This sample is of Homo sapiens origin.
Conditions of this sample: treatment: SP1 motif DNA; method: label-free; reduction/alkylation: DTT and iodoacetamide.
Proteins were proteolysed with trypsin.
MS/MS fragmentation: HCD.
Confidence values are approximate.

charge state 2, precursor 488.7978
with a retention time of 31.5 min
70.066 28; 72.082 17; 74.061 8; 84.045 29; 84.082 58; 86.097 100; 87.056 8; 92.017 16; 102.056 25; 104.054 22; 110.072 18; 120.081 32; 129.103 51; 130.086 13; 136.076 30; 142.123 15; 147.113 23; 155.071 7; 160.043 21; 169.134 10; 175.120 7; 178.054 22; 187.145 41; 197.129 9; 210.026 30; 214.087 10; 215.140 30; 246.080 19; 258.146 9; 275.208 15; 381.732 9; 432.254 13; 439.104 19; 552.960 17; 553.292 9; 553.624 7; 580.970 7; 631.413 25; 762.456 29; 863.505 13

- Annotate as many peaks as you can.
  147.11,y1
275.21,y2
631.41,y6
762.46,y7
381.73,y7^2+
863.51,y8
432.25,y8^2+
215.14,b2
129.10,y1-H2O
130.09,y1-NH3
197.13,b2-H2O
187.15,a2
258.15,internal-SAV
72.08,immonium V
74.06,immonium T
84.08,immonium K-NH3
86.10,immonium L/I
104.05,immonium M

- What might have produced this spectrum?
  LTMSAVVKK 99%

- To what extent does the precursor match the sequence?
  Calculation gives m/z 488.7966, hence an error of +2.4 ppm.

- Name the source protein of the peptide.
  DNA-directed RNA polymerase III subunit RPC3 (POLR3C, Q9BUI4), residues 116 to 124.

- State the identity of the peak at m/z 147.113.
  The ion y1 gives the peak at m/z 147.113; it corresponds to the last residue (K), charge 1+.

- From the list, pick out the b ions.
  b2.